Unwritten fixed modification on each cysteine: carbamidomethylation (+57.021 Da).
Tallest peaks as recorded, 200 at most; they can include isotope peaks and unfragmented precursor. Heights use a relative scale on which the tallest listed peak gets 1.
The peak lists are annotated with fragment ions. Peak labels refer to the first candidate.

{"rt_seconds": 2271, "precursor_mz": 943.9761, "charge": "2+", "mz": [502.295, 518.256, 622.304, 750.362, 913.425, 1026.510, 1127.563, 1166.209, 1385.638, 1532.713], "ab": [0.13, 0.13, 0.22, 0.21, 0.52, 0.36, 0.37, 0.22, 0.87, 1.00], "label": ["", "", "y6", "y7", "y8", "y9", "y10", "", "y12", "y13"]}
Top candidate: GAILFEETLYQSTTEGK
How sure: 90%
Modifications: none
Monoisotopic mass: 1885.9309 Da
Precursor mass error: +3.6 ppm
Backbone bonds with an ion: 7 of 16
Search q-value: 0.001
Observed mass: 1885.938 Da
Cleavage: one end was not made by the enzyme

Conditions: Sample from Arabidopsis thaliana. Conditions of this sample: strain: Col-0; time: 2.5 weeks growth; medium: soil, 16 hour photoperiod. The digesting enzyme was trypsin. Instrument: Q Exactive.